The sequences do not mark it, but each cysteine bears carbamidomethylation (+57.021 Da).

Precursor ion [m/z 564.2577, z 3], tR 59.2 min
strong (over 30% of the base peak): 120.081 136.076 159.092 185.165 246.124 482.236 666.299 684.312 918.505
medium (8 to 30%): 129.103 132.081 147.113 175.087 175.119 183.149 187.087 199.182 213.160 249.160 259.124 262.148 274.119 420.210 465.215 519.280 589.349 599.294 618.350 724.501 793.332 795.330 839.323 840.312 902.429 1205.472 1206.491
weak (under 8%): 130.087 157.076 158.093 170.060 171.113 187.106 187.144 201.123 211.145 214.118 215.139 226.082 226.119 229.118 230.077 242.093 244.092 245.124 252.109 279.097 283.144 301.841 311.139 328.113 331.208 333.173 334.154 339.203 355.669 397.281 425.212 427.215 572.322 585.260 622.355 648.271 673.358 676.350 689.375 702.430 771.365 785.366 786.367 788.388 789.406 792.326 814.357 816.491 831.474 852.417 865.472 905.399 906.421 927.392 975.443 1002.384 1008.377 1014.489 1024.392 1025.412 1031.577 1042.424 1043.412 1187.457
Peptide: LVSWYDNEW(ox)GYSR 90%
Modified residues: oxidation on W9; Formula: C78H103N19O24; Explained intensity: 49%; Backbone bonds with an ion: 9 of 12; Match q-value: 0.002; Residues the ladder does not order: L1-V2, S3-W4, N7-E8
Assignments: 136.076 is Y immonium, 158.093 is y1-17, 159.092 is W immonium, 175.119 is y1, 185.165 is a2, 187.106 is internal-VS, 213.160 is b2, 226.082 is internal-NE-18, 230.077 is internal-DN, 244.092 is internal-NE, 245.124 is y2-17, 246.124 is internal-SW-28, 262.148 is y2, 274.119 is internal-SW, 279.097 is internal-YD, 425.212 is y3, 465.215 is y4-17, 482.236 is y4, 666.299 is y5-18, 684.312 is y5, 795.330 is y6-18, 927.392 is y7, 1024.392 is y8-18, 1025.412 is y8-17, 1042.424 is y8, 1187.457 is y9-18, 1205.472 is y9

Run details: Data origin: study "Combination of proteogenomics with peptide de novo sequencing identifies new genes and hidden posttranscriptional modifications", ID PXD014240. organism=Sordaria macrospora. Recorded for this sample: strain: R19027 (wild type); genotype: wild type; genome: PRJNA391581; material: mycelium; time: 7 days; medium: BMM liquid medium; method: trypsin digestion, pH 8. Proteins were digested with trypsin.